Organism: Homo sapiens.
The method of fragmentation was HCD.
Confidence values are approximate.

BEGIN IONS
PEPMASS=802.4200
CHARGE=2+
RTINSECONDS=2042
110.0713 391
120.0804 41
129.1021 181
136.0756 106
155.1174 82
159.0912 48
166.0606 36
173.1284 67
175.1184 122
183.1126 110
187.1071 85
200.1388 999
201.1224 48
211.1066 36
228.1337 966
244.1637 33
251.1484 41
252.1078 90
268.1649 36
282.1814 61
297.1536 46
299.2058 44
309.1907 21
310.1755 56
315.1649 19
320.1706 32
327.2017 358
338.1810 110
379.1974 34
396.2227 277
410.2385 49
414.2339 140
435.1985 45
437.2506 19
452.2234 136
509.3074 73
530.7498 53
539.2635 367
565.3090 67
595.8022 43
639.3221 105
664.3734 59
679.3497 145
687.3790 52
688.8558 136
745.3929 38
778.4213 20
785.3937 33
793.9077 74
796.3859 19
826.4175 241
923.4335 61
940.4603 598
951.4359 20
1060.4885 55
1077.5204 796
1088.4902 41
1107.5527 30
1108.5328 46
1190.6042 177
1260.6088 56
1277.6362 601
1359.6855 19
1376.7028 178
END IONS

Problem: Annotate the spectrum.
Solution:
- 110.07: imm. H
- 120.08: imm. F
- 136.08: imm. Y
- 173.13: int SI-CO
- 175.12: y1
- 183.11: int SI-H2O
- 187.11: int VS
- 200.14: a2
- 201.12: int SI
- 211.11: b2-NH3
- 228.13: b2
- 251.15: int IH
- 252.11: int HN
- 299.21: a3
- 309.19: b3-H2O
- 310.18: b3-NH3
- 320.17: y2-H2O
- 327.20: b3
- 338.18: y2
- 396.22: b4-H2O
- 414.23: b4
- 435.20: y3-NH3
- 437.25: int VSIH
- 452.22: y3
- 509.31: b5-H2O
- 530.75: y8-NH3++
- 539.26: y8++
- 565.31: y4
- 595.80: y9++
- 639.32: y10++
- 664.37: b6
- 679.35: y5
- 688.86: y11++
- 745.39: y12++
- 778.42: b7
- 793.91: precursor-NH3++
- 826.42: y6
- 923.43: y7-NH3
- 940.46: y7
- 1060.49: y8-NH3
- 1077.52: y8
- 1190.60: y9
- 1260.61: y10-NH3
- 1277.64: y10
- 1359.69: y11-NH3
- 1376.70: y11

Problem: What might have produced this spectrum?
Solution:
1) NLVSIHNFNINYR - 0.99

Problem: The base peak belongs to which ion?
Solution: The m/z 200.1388 peak is a2, meaning the first 2 residues (NL), charge 1+, minus CO.

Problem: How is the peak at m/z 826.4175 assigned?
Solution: m/z 826.4175 represents y6, namely the last 6 residues (FNINYR), charge 1+.